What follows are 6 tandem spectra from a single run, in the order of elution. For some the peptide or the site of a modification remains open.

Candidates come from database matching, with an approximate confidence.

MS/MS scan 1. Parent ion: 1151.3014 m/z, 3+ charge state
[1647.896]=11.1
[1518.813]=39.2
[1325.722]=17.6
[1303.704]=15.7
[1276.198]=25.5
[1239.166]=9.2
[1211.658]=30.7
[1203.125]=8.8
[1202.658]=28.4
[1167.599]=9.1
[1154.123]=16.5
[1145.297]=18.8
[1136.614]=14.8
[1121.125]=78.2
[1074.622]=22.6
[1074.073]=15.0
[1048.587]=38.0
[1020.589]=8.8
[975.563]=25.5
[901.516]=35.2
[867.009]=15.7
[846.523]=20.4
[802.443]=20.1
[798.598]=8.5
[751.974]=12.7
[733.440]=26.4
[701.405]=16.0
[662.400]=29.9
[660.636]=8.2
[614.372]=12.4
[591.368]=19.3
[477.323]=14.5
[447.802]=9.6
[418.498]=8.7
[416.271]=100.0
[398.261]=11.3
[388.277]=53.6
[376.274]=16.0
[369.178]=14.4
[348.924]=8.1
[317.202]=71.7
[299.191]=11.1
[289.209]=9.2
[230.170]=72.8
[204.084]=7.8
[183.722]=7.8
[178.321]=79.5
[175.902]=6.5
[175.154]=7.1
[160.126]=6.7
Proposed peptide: [+229.1629]-SVPTSTVFYPSD[-18.0106]GVATEK[+229.1629]AVELAANTK[+229.1629] (0.55) / [+229.1629]-SVPTSTVFYPS[-18.0106]DGVATEK[+229.1629]AVELAANTK[+229.1629] (0.20) / [+229.1629]-SVPTSTVFYPSDGVAT[-18.0106]EK[+229.1629]AVELAANTK[+229.1629] (0.10)
Positional isomers that this scan does not fully resolve.
Protein match: Transketolase (TKT, P29401); Position in protein: 439-465; Neutral mass: 3450.882 Da
Peak annotations for the first candidate:
[1647.896]=11.1 "?"
[1518.813]=39.2 "y25++"
[1325.722]=17.6 "y21++"
[1303.704]=15.7 "b21++"
[1276.198]=25.5 "y20++"
[1239.166]=9.2 "b20++"
[1211.658]=30.7 "b9+"
[1203.125]=8.8 "?"
[1202.658]=28.4 "y19++"
[1167.599]=9.1 "?"
[1154.123]=16.5 "b18++"
[1145.297]=18.8 "precursor-H2O+++"
[1136.614]=14.8 "?"
[1121.125]=78.2 "y18++"
[1074.622]=22.6 "y8+"
[1074.073]=15.0 "?"
[1048.587]=38.0 "b8+"
[1020.589]=8.8 "y16-NH3++"
[975.563]=25.5 "y7+"
[901.516]=35.2 "b7+"
[867.009]=15.7 "y12++"
[846.523]=20.4 "y6+"
[802.443]=20.1 "b6+"
[798.598]=8.5 "?"
[751.974]=12.7 "y10++"
[733.440]=26.4 "y5+"
[701.405]=16.0 "b5+"
[662.400]=29.9 "y4+"
[660.636]=8.2 "?"
[614.372]=12.4 "b4+"
[591.368]=19.3 "y3+"
[477.323]=14.5 "y2+"
[447.802]=9.6 "?"
[418.498]=8.7 "?"
[416.271]=100.0 "b2+"
[398.261]=11.3 "b2-H2O+"
[388.277]=53.6 "a2+"
[376.274]=16.0 "y1+"
[369.178]=14.4 "?"
[348.924]=8.1 "?"
[317.202]=71.7 "b1+"
[299.191]=11.1 "?"
[289.209]=9.2 "a1+"
[230.170]=72.8 "cleaved tag"
[204.084]=7.8 "?"
[183.722]=7.8 "?"
[178.321]=79.5 "?"
[175.902]=6.5 "?"
[175.154]=7.1 "?"
[160.126]=6.7 "?"

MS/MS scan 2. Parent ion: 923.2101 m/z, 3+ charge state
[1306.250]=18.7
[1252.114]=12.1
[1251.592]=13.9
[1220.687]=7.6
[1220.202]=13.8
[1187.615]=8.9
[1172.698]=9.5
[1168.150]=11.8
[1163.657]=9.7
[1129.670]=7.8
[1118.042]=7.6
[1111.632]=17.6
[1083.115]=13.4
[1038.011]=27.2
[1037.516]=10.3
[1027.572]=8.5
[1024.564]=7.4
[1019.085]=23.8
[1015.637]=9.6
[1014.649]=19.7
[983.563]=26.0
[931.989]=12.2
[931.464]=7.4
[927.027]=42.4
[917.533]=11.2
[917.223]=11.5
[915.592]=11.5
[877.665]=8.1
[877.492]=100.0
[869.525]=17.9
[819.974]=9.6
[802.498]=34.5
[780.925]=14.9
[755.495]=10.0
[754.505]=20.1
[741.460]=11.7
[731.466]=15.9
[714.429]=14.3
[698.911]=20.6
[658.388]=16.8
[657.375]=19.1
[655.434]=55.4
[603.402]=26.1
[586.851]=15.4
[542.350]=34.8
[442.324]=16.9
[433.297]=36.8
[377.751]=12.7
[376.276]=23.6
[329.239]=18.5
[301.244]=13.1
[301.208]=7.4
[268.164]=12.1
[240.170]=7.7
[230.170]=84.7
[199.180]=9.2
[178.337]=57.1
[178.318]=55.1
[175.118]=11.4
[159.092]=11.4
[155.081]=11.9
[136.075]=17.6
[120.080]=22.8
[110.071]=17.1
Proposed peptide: [+229.1629]-VISELN[-17.0265]GK[+229.1629]NIEDVIAQGIGK[+229.1629] (0.35) / [+229.1629]-VISELNGK[+229.1629]N[-17.0265]IEDVIAQGIGK[+229.1629] (0.35)
Positional isomers that this scan does not fully resolve.
Neutral mass: 2766.608 Da
Peak annotations for the first candidate:
[1306.250]=18.7 "?"
[1252.114]=12.1 "?"
[1251.592]=13.9 "?"
[1220.687]=7.6 "?"
[1220.202]=13.8 "y19++"
[1187.615]=8.9 "?"
[1172.698]=9.5 "?"
[1168.150]=11.8 "b18++"
[1163.657]=9.7 "y18++"
[1129.670]=7.8 "y9+"
[1118.042]=7.6 "?"
[1111.632]=17.6 "b17++"
[1083.115]=13.4 "b16++"
[1038.011]=27.2 "?"
[1037.516]=10.3 "?"
[1027.572]=8.5 "?"
[1024.564]=7.4 "?"
[1019.085]=23.8 "b15++"
[1015.637]=9.6 "?"
[1014.649]=19.7 "y8+"
[983.563]=26.0 "b14++"
[931.989]=12.2 "?"
[931.464]=7.4 "?"
[927.027]=42.4 "b13++"
[917.533]=11.2 "precursor-NH3+++"
[917.223]=11.5 "?"
[915.592]=11.5 "y7+"
[877.665]=8.1 "?"
[877.492]=100.0 "b12++"
[869.525]=17.9 "?"
[819.974]=9.6 "b11++"
[802.498]=34.5 "y6+"
[780.925]=14.9 "?"
[755.495]=10.0 "?"
[754.505]=20.1 "?"
[741.460]=11.7 "?"
[731.466]=15.9 "y5+"
[714.429]=14.3 "y5-NH3+"
[698.911]=20.6 "b9++"
[658.388]=16.8 "b4+"
[657.375]=19.1 "?"
[655.434]=55.4 "?"
[603.402]=26.1 "y4+"
[586.851]=15.4 "?"
[542.350]=34.8 "?"
[442.324]=16.9 "b2+"
[433.297]=36.8 "y2+"
[377.751]=12.7 "?"
[376.276]=23.6 "y1+"
[329.239]=18.5 "b1+"
[301.244]=13.1 "a1+"
[301.208]=7.4 "?"
[268.164]=12.1 "?"
[240.170]=7.7 "?"
[230.170]=84.7 "cleaved tag"
[199.180]=9.2 "?"
[178.337]=57.1 "?"
[178.318]=55.1 "?"
[175.118]=11.4 "?"
[159.092]=11.4 "?"
[155.081]=11.9 "?"
[136.075]=17.6 "?"
[120.080]=22.8 "?"
[110.071]=17.1 "?"

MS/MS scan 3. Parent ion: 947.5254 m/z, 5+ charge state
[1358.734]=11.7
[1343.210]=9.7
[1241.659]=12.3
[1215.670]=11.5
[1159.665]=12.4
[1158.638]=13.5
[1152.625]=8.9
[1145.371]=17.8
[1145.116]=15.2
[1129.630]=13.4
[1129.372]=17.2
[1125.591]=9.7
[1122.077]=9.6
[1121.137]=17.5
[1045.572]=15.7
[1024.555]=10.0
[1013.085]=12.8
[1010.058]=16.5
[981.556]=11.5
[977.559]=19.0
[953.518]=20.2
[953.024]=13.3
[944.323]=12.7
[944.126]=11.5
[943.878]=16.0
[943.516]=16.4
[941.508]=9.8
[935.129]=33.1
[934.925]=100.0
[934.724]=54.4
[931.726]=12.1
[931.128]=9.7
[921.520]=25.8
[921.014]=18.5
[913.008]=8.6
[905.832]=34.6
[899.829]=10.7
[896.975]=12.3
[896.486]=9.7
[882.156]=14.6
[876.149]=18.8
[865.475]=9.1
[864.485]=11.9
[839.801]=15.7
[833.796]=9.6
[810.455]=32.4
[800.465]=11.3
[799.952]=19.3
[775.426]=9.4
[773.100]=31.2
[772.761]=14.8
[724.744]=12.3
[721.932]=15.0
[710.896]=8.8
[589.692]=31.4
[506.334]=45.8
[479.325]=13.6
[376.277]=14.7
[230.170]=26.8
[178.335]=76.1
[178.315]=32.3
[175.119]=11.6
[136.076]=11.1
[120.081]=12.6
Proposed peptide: [+229.1629]-IVK[+229.1629]PN[+0.9840]GEK[+229.1629]PDEFESGISQALLELEM[+15.9949]NSDLK[+229.1629]AQLR as its M+1 isotope (0.80)
Neutral mass: 4732.591 Da (M+1 peak)
Peak annotations:
[1358.734]=11.7 "?"
[1343.210]=9.7 "?"
[1241.659]=12.3 "?"
[1215.670]=11.5 "?"
[1159.665]=12.4 "?"
[1158.638]=13.5 "b15++"
[1152.625]=8.9 "y18++"
[1145.371]=17.8 "?"
[1145.116]=15.2 "?"
[1129.630]=13.4 "?"
[1129.372]=17.2 "?"
[1125.591]=9.7 "?"
[1122.077]=9.6 "?"
[1121.137]=17.5 "?"
[1045.572]=15.7 "?"
[1024.555]=10.0 "?"
[1013.085]=12.8 "b12-H2O++"
[1010.058]=16.5 "?"
[981.556]=11.5 "?"
[977.559]=19.0 "?"
[953.518]=20.2 "y14++ M+1"
[953.024]=13.3 "y14++"
[944.323]=12.7 "?"
[944.126]=11.5 "?"
[943.878]=16.0 "?"
[943.516]=16.4 "?"
[941.508]=9.8 "?"
[935.129]=33.1 "?"
[934.925]=100.0 "?"
[934.724]=54.4 "?"
[931.726]=12.1 "?"
[931.128]=9.7 "?"
[921.520]=25.8 "?"
[921.014]=18.5 "?"
[913.008]=8.6 "?"
[905.832]=34.6 "b19+++"
[899.829]=10.7 "?"
[896.975]=12.3 "?"
[896.486]=9.7 "y13++"
[882.156]=14.6 "b18+++"
[876.149]=18.8 "?"
[865.475]=9.1 "?"
[864.485]=11.9 "y13-CH4SO++"
[839.801]=15.7 "?"
[833.796]=9.6 "?"
[810.455]=32.4 "b16+++"
[800.465]=11.3 "?"
[799.952]=19.3 "?"
[775.426]=9.4 "?"
[773.100]=31.2 "b15+++ M+1"
[772.761]=14.8 "b15+++"
[724.744]=12.3 "b13+++"
[721.932]=15.0 "?"
[710.896]=8.8 "y10++"
[589.692]=31.4 "b10+++"
[506.334]=45.8 "b5++"
[479.325]=13.6 "y6++"
[376.277]=14.7 "?"
[230.170]=26.8 "cleaved tag"
[178.335]=76.1 "?"
[178.315]=32.3 "?"
[175.119]=11.6 "y1+"
[136.076]=11.1 "?"
[120.081]=12.6 "Imm-F"

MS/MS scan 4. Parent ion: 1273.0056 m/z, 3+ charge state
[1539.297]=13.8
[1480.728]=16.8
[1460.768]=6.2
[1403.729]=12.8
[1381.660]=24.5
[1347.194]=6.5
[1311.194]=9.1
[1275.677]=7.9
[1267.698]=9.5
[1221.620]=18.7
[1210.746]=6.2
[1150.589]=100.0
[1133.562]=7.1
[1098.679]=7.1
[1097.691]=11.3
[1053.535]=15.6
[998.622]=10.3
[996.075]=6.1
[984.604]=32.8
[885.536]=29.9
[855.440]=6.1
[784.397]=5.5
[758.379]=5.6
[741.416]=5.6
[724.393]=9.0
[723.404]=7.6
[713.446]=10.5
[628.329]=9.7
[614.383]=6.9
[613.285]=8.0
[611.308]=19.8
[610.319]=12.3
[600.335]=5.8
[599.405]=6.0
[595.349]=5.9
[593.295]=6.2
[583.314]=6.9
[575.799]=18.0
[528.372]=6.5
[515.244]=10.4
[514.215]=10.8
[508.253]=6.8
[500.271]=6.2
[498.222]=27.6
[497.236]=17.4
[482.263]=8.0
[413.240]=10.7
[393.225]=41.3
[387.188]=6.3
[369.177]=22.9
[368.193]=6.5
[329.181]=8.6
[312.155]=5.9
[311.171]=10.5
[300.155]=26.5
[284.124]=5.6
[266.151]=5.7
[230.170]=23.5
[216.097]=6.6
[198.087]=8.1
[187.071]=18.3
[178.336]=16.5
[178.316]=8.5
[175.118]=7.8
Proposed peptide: QSLGELIGTLNAAK[+229.1629]VPADTEVVC[+57.0215]APPTAYIDFAR (0.90)
Mods: a TMT 6/10/11-plex tag on K14 and carbamidomethylation on C23; Molecular formula: C167[13C]4H275N42[15N]O53S; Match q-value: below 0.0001; Protein match: Triosephosphate isomerase (TPI1, P60174); Position in protein: 20-53; Neutral mass: 3815.995 Da; Order not fixed by the main ion series: Q1-S2, G4-E5, G8-V21, P26-T27, F32-A33
Peak annotations:
[1539.297]=13.8 "?"
[1480.728]=16.8 "y13+"
[1460.768]=6.2 "?"
[1403.729]=12.8 "?"
[1381.660]=24.5 "y12+"
[1347.194]=6.5 "?"
[1311.194]=9.1 "?"
[1275.677]=7.9 "?"
[1267.698]=9.5 "?"
[1221.620]=18.7 "y11+"
[1210.746]=6.2 "?"
[1150.589]=100.0 "y10+"
[1133.562]=7.1 "y10-NH3+"
[1098.679]=7.1 "?"
[1097.691]=11.3 "?"
[1053.535]=15.6 "y9+"
[998.622]=10.3 "?"
[996.075]=6.1 "?"
[984.604]=32.8 "?"
[885.536]=29.9 "?"
[855.440]=6.1 "y7+"
[784.397]=5.5 "y6+"
[758.379]=5.6 "?"
[741.416]=5.6 "b7+"
[724.393]=9.0 "b7-NH3+"
[723.404]=7.6 "b7-H2O+"
[713.446]=10.5 "?"
[628.329]=9.7 "b6+"
[614.383]=6.9 "NAAK[+229.1629] internal"
[613.285]=8.0 "PADTEV internal"
[611.308]=19.8 "y11++"
[610.319]=12.3 "b6-H2O+"
[600.335]=5.8 "a6+"
[599.405]=6.0 "AAK[+229.1629]V internal"
[595.349]=5.9 "?"
[593.295]=6.2 "?"
[583.314]=6.9 "?"
[575.799]=18.0 "y10++"
[528.372]=6.5 "AK[+229.1629]V internal"
[515.244]=10.4 "b5+"
[514.215]=10.8 "PADTE internal"
[508.253]=6.8 "y4+"
[500.271]=6.2 "?"
[498.222]=27.6 "b5-NH3+"
[497.236]=17.4 "b5-H2O+"
[482.263]=8.0 "?"
[413.240]=10.7 "LGEL internal"
[393.225]=41.3 "y3+"
[387.188]=6.3 "SLGE internal"
[369.177]=22.9 "b4-NH3+"
[368.193]=6.5 "b4-H2O+"
[329.181]=8.6 "b3+"
[312.155]=5.9 "b3-NH3+"
[311.171]=10.5 "y5++"
[300.155]=26.5 "LGE internal"
[284.124]=5.6 "PAD internal"
[266.151]=5.7 "APP internal"
[230.170]=23.5 "cleaved tag"
[216.097]=6.6 "b2+"
[198.087]=8.1 "b2-H2O+"
[187.071]=18.3 "GE internal"
[178.336]=16.5 "?"
[178.316]=8.5 "?"
[175.118]=7.8 "y1+"

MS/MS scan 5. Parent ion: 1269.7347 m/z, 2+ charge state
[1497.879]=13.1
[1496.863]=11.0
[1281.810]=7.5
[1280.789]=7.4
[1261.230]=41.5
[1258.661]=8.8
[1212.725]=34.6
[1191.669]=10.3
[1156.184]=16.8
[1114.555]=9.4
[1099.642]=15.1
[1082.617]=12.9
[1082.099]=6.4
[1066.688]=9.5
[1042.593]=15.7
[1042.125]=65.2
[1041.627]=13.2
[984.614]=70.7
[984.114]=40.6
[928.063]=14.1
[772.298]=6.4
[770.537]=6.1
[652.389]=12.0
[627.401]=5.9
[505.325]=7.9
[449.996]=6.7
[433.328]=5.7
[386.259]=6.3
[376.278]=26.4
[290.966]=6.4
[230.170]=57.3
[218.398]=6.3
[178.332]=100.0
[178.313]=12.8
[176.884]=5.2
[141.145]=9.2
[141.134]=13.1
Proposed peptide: DLLDDLK[+229.1629]SELTGK[+229.1629]FEK[+229.1629] (0.90)
Mods: a TMT 6/10/11-plex tag on K7, a TMT 6/10/11-plex tag on K13 and a TMT 6/10/11-plex tag on K16; Molecular formula: C106[13C]12H195N22[15N]3O35; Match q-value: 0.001; Protein match: Annexin A5 (ANXA5, P08758); Position in protein: 64-79; Neutral mass: 2537.455 Da; Order not fixed by the main ion series: D1-D4, L6-K7, S8-E9, L10-K13
Peak annotations:
[1497.879]=13.1 "?"
[1496.863]=11.0 "y9+"
[1281.810]=7.5 "?"
[1280.789]=7.4 "y7+"
[1261.230]=41.5 "precursor-NH3++"
[1258.661]=8.8 "b9+"
[1212.725]=34.6 "?"
[1191.669]=10.3 "?"
[1156.184]=16.8 "?"
[1114.555]=9.4 "?"
[1099.642]=15.1 "?"
[1082.617]=12.9 "?"
[1082.099]=6.4 "b15++"
[1066.688]=9.5 "?"
[1042.593]=15.7 "b7+"
[1042.125]=65.2 "?"
[1041.627]=13.2 "y12++"
[984.614]=70.7 "y11++ M+1"
[984.114]=40.6 "y11++"
[928.063]=14.1 "?"
[772.298]=6.4 "?"
[770.537]=6.1 "?"
[652.389]=12.0 "y3+"
[627.401]=5.9 "?"
[505.325]=7.9 "y2+"
[449.996]=6.7 "?"
[433.328]=5.7 "?"
[386.259]=6.3 "?"
[376.278]=26.4 "y1+"
[290.966]=6.4 "?"
[230.170]=57.3 "cleaved tag"
[218.398]=6.3 "?"
[178.332]=100.0 "?"
[178.313]=12.8 "?"
[176.884]=5.2 "?"
[141.145]=9.2 "?"
[141.134]=13.1 "?"

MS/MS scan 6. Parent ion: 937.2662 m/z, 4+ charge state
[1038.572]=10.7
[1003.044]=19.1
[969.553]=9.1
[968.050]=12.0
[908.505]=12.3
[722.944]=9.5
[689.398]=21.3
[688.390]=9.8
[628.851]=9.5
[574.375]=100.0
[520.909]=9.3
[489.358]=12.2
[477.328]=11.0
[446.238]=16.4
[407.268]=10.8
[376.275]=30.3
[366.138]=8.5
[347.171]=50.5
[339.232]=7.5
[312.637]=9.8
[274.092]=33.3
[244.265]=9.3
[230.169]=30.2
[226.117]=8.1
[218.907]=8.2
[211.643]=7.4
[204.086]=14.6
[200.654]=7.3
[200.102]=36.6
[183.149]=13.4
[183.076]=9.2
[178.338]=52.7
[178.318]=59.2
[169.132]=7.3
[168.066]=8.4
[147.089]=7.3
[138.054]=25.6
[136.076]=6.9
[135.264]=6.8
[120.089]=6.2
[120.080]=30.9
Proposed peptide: AQFVPLPVSVSVEFAVAATDC[+57.0215]IAK[+229.1629]EVVDPTK[+229.1629] (0.90)
Mods: carbamidomethylation on C21, a TMT 6/10/11-plex tag on K24 and a TMT 6/10/11-plex tag on K31; Molecular formula: C165[13C]8H279N37[15N]2O50S; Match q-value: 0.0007; Protein match: Alpha-2-HS-glycoprotein (AHSG, P12763); Position in protein: 188-218; Neutral mass: 3745.036 Da; Order not fixed by the main ion series: A1-Q2, P5-V16, A18-I22, A23-V27
Peak annotations:
[1038.572]=10.7 "y15++"
[1003.044]=19.1 "y14++"
[969.553]=9.1 "?"
[968.050]=12.0 "?"
[908.505]=12.3 "y12-NH3++"
[722.944]=9.5 "y9++"
[689.398]=21.3 "y4+"
[688.390]=9.8 "?"
[628.851]=9.5 "?"
[574.375]=100.0 "y3+"
[520.909]=9.3 "?"
[489.358]=12.2 "?"
[477.328]=11.0 "y2+"
[446.238]=16.4 "b4+"
[407.268]=10.8 "VPLP internal"
[376.275]=30.3 "y1+"
[366.138]=8.5 "?"
[347.171]=50.5 "b3+"
[339.232]=7.5 "?"
[312.637]=9.8 "?"
[274.092]=33.3 "?"
[244.265]=9.3 "?"
[230.169]=30.2 "cleaved tag"
[226.117]=8.1 "?"
[218.907]=8.2 "?"
[211.643]=7.4 "?"
[204.086]=14.6 "?"
[200.654]=7.3 "?"
[200.102]=36.6 "b2+"
[183.149]=13.4 "?"
[183.076]=9.2 "b2-NH3+"
[178.338]=52.7 "?"
[178.318]=59.2 "?"
[169.132]=7.3 "?"
[168.066]=8.4 "?"
[147.089]=7.3 "?"
[138.054]=25.6 "?"
[136.076]=6.9 "?"
[135.264]=6.8 "?"
[120.089]=6.2 "?"
[120.080]=30.9 "Imm-F"

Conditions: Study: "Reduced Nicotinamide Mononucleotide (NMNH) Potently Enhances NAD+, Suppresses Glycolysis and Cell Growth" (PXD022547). Organism of origin: Homo sapiens. Proteins were digested with trypsin. For these measurements the instrument was Orbitrap Fusion Lumos and fragmentation was done by HCD.